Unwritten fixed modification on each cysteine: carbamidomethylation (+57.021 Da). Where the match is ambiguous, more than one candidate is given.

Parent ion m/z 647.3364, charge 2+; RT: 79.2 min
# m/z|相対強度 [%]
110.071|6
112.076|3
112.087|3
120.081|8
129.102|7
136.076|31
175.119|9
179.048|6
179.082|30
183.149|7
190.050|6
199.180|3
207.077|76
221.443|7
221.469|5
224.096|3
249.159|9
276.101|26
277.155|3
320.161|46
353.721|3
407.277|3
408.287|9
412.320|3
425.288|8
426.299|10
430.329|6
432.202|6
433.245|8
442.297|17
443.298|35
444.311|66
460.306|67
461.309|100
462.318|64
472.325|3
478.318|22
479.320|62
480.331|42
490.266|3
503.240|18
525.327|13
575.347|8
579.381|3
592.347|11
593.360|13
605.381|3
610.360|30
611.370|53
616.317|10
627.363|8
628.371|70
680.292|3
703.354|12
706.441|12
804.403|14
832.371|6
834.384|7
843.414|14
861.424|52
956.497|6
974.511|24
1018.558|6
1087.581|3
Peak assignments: 207.077 = b1, 861.424 = y8, 320.161 = b2, 136.076 = imm. Y, 179.082 = a1, 276.101 = y2, 974.511 = y9, 503.240 = y4, 843.414 = y8-H2O, 804.403 = y7, 703.354 = y6, 616.317 = y5, 433.245 = b3, 432.202 = y3, 956.497 = y9-H2O, 1018.558 = b9, 179.048 = y1, 1087.581 = y10, 112.087 = imm. R-NH3, 490.266 = b4
Sequences that fit:
#1 (+43.01)-YLLGTSLARPC (firm, 99%)
PTMs: carbamylation on the N-terminus | Chemical formula: C56H92N16O17S | Theoretical neutral mass: 1292.6547 Da | Intensity explained: 32% | Cleavages seen: 10 of 10 | Source protein: Argininosuccinate synthase (ASS1, P00966) | Location: 87-97 | Observed mass: 1292.658 Da | Residues whose order the peaks leave open: none

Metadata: The sample derives from Homo sapiens. The sample: material: liver tissue; method: LC-MS/MS, Q Exactive HF. The peptide ions were fragmented by HCD.